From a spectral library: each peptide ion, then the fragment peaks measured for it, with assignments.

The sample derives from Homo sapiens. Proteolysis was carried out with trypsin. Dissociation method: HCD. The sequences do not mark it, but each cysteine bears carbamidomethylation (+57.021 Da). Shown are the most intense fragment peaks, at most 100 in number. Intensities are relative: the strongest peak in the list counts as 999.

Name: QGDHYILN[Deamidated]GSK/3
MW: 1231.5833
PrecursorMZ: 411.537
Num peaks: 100
101.071 63 a1
102.055 158
104.053 164
107.049 56
110.071 220 imm. H
120.081 341
129.102 472 y1-H2O
130.086 188 y1-NH3
133.076 63
136.076 999 imm. Y
137.104 137
137.116 359
143.118 113
147.044 62
147.113 332 y1
155.127 248
159.092 93
159.113 245
162.041 60
173.128 44
175.118 113
182.081 45
185.127 67
185.165 45
187.108 59
197.129 212
201.124 85 int LN[Deamidated]-CO
215.139 150
216.136 51 y2-H2O
225.099 48
229.119 45 int LN[Deamidated]
234.147 108 y2
240.134 48
243.134 45
249.159 78
250.119 85
251.149 43
258.145 45
261.091 93
265.117 71
281.099 252
288.203 103
291.166 380 y3
292.117 98 b5-H2O^2+
294.689 57
299.139 53
301.127 53 b5^2+
303.097 59
305.684 66
318.190 292
334.660 67
335.154 262
351.235 57
354.704 298
356.161 52
366.194 50
388.184 97 y4-H2O
389.165 82 y4-NH3
393.150 105
401.535 131
405.530 81 p-H2O^3+
406.193 707 y4
406.747 130
415.753 133
420.162 174 b4-H2O
421.145 302 b4-NH3
429.223 163
447.235 96
471.269 250
474.246 52
480.274 99
498.294 91
501.266 71 y5-H2O
519.277 414 y5
548.779 54
552.774 54 y10^2+
553.268 51
556.215 196
570.262 51
578.273 214
583.226 104 b5-H2O
584.210 470 b5-NH3
588.375 62
601.235 109 b5
608.283 84
611.344 49
632.362 101 y6
633.335 165
655.834 65
662.285 97
669.296 86
685.352 93
696.312 47 b6-H2O
697.292 298 b6-NH3
701.458 65
708.404 208
795.427 68 y7
810.379 42 b7-NH3
811.394 44
830.494 44
Conf.: 99%